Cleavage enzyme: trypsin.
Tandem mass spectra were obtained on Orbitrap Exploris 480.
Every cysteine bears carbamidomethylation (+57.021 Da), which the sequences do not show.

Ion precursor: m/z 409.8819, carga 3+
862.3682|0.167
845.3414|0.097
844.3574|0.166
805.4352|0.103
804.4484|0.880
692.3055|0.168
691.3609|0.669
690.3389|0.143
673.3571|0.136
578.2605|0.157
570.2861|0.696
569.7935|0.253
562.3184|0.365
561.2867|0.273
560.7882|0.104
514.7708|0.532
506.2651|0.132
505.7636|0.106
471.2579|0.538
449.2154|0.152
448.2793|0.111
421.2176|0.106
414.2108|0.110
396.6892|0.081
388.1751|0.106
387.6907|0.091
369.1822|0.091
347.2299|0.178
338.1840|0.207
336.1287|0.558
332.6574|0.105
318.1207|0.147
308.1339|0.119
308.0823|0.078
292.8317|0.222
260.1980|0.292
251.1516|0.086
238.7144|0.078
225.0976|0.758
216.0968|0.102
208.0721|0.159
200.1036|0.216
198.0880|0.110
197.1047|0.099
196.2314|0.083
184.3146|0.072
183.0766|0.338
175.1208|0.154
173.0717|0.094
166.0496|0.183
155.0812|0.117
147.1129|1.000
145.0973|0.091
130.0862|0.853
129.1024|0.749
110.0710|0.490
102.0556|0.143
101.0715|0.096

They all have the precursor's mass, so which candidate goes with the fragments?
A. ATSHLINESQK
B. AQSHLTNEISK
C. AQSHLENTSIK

Result: C, AQSHLENTSIK. Matched b and y ion counts: 1 for A, 7 for B and 10 for C.

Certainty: confident
Peak annotations: 101.0715 imm Q, 102.0556 imm E, 110.0710 imm H, 129.1024 y1-H2O+, 130.0862 y1-NH3+, 147.1129 y1+, 183.0766 b2-NH3+, 197.1047 int(SH-CO), 198.0880 int(QS-H2O), 200.1036 b2+, 216.0968 int(QS), 225.0976 int(SH), 251.1516 int(HL), 260.1980 y2+, 338.1840 int(SHL), 347.2299 y3+, 448.2793 y4+, 471.2579 y8++, 505.7636 y9-H2O++, 506.2651 y9-NH3++, 514.7708 y9++, 562.3184 y5+, 569.7935 y10-H2O++, 570.2861 y10-NH3++, 673.3571 y6-H2O+, 691.3609 y6+, 804.4484 y7+